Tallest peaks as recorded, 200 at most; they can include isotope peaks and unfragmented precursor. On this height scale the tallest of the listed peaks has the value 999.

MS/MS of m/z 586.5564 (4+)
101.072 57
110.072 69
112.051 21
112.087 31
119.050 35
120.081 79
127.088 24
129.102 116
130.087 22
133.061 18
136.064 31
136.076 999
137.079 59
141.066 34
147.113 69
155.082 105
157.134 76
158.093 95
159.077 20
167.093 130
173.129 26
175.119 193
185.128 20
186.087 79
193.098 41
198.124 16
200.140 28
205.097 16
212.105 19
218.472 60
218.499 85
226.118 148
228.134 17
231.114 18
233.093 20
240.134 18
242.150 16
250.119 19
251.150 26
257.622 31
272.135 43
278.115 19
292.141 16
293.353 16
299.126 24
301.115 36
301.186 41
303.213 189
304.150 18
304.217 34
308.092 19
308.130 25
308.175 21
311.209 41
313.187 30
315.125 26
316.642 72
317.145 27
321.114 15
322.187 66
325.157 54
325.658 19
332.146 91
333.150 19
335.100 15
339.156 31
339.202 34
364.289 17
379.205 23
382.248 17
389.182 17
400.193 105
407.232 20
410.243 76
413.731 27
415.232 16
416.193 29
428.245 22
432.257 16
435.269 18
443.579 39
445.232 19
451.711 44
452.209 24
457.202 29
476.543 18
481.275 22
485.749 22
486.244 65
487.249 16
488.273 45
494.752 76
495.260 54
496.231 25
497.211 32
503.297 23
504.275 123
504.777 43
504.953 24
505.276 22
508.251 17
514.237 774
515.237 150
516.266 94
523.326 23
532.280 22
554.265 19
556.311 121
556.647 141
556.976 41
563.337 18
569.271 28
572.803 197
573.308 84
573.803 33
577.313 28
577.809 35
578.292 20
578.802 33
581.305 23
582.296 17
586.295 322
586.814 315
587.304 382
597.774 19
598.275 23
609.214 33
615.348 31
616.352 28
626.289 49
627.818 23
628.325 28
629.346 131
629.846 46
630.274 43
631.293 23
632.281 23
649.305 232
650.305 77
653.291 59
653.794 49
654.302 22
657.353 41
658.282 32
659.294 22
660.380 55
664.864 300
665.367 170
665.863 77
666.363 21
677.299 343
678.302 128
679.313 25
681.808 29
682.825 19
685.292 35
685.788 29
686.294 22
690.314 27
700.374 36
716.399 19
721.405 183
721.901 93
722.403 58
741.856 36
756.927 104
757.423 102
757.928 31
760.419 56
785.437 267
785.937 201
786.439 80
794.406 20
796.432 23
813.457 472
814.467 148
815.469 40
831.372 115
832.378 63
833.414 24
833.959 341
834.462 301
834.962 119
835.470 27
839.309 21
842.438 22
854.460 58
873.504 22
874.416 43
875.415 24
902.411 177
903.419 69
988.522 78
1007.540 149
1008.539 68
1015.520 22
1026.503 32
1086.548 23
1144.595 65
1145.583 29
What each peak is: 101.072 [Imm-Q], 110.072 [Imm-H], 112.087 [Imm-R-NH3], 127.088 [internal PG-CO], 136.076 [Imm-Y], 137.079 [Imm-Y isotope], 155.082 [internal PG], 157.134 [internal AI-CO], 158.093 [y1-NH3], 175.119 [y1], 185.128 [internal AI], 212.105 [internal PN], 226.118 [internal PGA], 242.150 [internal GAI], 250.119 [internal NY-CO], 251.150 [internal IH], 257.622 [b4^2+], 272.135 [b2], 278.115 [internal NY], 292.141 [internal H(cam)P], 303.213 [y2], 304.150 [internal HH(cam)-CO], 304.217 [y2 isotope], 313.187 [internal GAIA], 322.187 [internal AIH], 332.146 [internal HH(cam)], 333.150 [internal HH(cam) isotope], 339.156 [b5^2+], 339.202 [internal PGAI], 389.182 [internal YPGA], 400.193 [b3], 407.232 [y7^2+], 410.243 [internal PGAIA], 415.232 [y3-NH3], 416.193 [b7^2+], 432.257 [y3], 435.269 [internal IAIH], 443.579 [y11^3+], 445.232 [internal IHH(cam)], 451.711 [b8^2+], 452.209 [b8^2+ isotope], 481.275 [y12^3+], 486.244 [a4], 487.249 [a4 isotope], 496.231 [b4-H2O], 497.211 [b4-NH3], 503.297 [y4], 504.275 [y8^2+], 504.777 [y8^2+ isotope], 504.953 [y13^3+], 505.276 [y8^2+ 2nd isotope], 508.251 [b9^2+], 514.237 [b4], 515.237 [b4 isotope], 516.266 [internal AIHH(cam)], 523.326 [internal PGAIAI], 556.311 [y15^3+], 556.647 [y15^3+ isotope], 572.803 [y9^2+], 573.308 [y9^2+ isotope], 582.296 [precursor-NH3^4+], 629.346 [y10^2+], 629.846 [y10^2+ isotope], 649.305 [a5], 650.305 [a5 isotope], 659.294 [b5-H2O], 664.864 [y11^2+], 665.367 [y11^2+ isotope], 665.863 [y11^2+ 2nd isotope], 666.363 [y11^2+ 3rd isotope], 677.299 [b5], 678.302 [b5 isotope], 716.399 [y6], 721.405 [y12^2+], 721.901 [y12^2+ isotope], 722.403 [y12^2+ 2nd isotope], 756.927 [y13^2+], 757.423 [y13^2+ isotope], 757.928 [y13^2+ 2nd isotope], 785.437 [y14^2+], 785.937 [y14^2+ isotope], 786.439 [y14^2+ 2nd isotope], 796.432 [y7-NH3], 813.457 [y7], 814.467 [y7 isotope], 815.469 [y7 2nd isotope], 831.372 [b7], 832.378 [b7 isotope], 833.959 [y15^2+], 834.462 [y15^2+ isotope], 834.962 [y15^2+ 2nd isotope], 835.470 [y15^2+ 3rd isotope], 874.416 [a8], 875.415 [a8 isotope], 902.411 [b8], 903.419 [b8 isotope], 1007.540 [y8], 1008.539 [y8 isotope], 1086.548 [b10], 1144.595 [y9]
Ranked matches:
  RDQNYPGAIAIHH(cam)PNVAEKR: probable
Formula: C101H159N35O30
Precursor mass error: -1.2 ppm
Explained intensity: 70%
Bonds covered: 17 of 19
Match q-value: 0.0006
Source protein: Protease 1 (P15636)
Location: 342-361
Organism: Achromobacter lyticus
Residues whose order the peaks leave open: R1-D2, N15-V16

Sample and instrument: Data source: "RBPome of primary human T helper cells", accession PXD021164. Sample from Homo sapiens. The study maps RNA-binding proteins (the RBPome) of primary T helper cells by UV crosslinking followed by oligo-dT RNA interactome capture and orthogonal organic phase separation. This human RNA interactome capture subset compares UV-crosslinked with non-crosslinked CD4+ T cell blasts cultured under TH0 conditions from separate donors, plus one induced regulatory T cell sample. Sample conditions: material: CD4+ T helper cells (TH0 culture); treatment: UV crosslinking; extract: oligo-dT RNA interactome capture eluate, RNase treated. Proteolysis: trypsin. Instrument: Q Exactive HF, HCD.